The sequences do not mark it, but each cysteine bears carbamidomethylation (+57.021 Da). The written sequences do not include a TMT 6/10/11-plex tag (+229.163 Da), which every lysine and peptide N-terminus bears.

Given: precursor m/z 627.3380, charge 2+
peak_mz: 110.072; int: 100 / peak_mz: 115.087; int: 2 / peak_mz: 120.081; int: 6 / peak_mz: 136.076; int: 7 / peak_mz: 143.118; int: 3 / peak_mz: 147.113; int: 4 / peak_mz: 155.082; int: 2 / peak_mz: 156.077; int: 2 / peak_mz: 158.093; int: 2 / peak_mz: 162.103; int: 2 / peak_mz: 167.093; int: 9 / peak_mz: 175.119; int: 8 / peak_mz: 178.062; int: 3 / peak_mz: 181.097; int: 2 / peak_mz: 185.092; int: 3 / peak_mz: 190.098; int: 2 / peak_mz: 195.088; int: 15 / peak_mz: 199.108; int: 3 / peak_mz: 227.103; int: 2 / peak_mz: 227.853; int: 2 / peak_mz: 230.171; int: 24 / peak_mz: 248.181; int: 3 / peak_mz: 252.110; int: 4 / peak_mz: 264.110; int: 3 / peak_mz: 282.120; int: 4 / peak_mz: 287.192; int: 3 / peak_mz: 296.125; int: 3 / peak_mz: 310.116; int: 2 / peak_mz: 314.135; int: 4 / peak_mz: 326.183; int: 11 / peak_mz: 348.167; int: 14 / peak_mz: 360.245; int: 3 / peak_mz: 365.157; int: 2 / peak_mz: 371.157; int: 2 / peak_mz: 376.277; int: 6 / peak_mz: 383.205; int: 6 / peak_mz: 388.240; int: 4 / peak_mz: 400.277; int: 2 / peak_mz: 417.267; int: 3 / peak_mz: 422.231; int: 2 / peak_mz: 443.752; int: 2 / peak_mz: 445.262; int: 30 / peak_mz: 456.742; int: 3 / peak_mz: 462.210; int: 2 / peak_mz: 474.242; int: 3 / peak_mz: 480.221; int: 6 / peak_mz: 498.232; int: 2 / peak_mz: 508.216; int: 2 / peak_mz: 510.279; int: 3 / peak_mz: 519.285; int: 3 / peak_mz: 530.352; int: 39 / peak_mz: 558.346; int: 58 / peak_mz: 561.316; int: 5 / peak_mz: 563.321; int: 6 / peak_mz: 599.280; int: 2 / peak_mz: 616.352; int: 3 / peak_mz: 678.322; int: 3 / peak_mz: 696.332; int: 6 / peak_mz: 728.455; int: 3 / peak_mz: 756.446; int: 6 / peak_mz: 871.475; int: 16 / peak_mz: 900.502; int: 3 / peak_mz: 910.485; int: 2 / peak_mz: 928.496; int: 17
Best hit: GTGIPTDGHGL
Conf.: 99%
Other possibilities: nothing close
Modified residues: only the fixed ones; Calculated monoisotopic mass: 1252.6615 Da; Precursor error: -0.0 ppm; Matched intensity: 77%; Cleavages seen: 8 of 10; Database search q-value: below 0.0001; Protein match: RE39339p (Pdpr, Q8MQN6); Position in protein: 929-939; Organism: Drosophila melanogaster; Neutral mass: 1252.661 Da
Ions assigned: {"imm H": 110.072, "b(4)+": 558.346, "a(4)+": 530.352, "b(3)+": 445.262, "intact tag": 230.171, "b(8)+": 928.496, "b(7)+": 871.475, "int. GH": 195.088, "y(3)+": 326.183, "int. GH-CO": 167.093, "y(7)+": 696.332, "b(6)+": 756.446, "y(5)-H2O+": 480.221, "y(4)+": 383.205, "int. GHG": 252.110, "b(2)+": 388.240, "int. PTD": 314.135, "int. PT": 199.108, "b(1)+": 287.192, "y(7)-H2O+": 678.322, "a(2)+": 360.245, "a(8)+": 900.502, "int. PTD-H2O": 296.125, "a(3)+": 417.267, "a(6)+": 728.455, "y(5)+": 498.232, "int. PTDG": 371.157, "y(6)+": 599.280, "int. DGH": 310.116, "int. PT-H2O": 181.097, "b(8)-H2O+": 910.485, "int. PTDGH": 508.216}

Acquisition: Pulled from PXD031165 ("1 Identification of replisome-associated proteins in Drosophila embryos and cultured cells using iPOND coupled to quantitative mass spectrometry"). The sample is from Drosophila melanogaster. For digestion, trypsin was used. Fragmentation = HCD.